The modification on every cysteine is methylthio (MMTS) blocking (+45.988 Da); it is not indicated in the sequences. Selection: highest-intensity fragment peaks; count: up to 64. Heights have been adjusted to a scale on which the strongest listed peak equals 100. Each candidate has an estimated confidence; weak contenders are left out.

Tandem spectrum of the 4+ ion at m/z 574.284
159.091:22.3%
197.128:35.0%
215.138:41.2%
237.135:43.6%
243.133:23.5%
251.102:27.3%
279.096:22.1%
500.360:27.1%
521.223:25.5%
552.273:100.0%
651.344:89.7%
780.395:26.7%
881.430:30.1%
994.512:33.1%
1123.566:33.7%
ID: VHSLDVEDYIELTDNKEFK
Estimated confidence: highly likely, 90%
Modifications: none
Theoretical neutral mass: 2293.1114 Da
Intensity explained: 92%
Order not shown by the fragments: V1-H2, S3-D5, D8-I10, T13-K19
Identified fragments:
159.091:22.3% ?
197.128:35.0% LT-H2O internal
215.138:41.2% LT internal
237.135:43.6% b2
243.133:23.5% IE internal
251.102:27.3% DY-CO internal
279.096:22.1% DY internal
500.360:27.1% ?
521.223:25.5% EDYI internal
552.273:100.0% b5
651.344:89.7% b6
780.395:26.7% b7
881.430:30.1% y7
994.512:33.1% y8
1123.566:33.7% y9

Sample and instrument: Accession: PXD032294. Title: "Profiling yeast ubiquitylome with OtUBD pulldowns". The sample is from Saccharomyces cerevisiae. Sample details: material: whole cell lysate, affinity pulldown eluate; medium: YPD; time: mid-exponential phase. enzyme=trypsin. The data come from Q Exactive.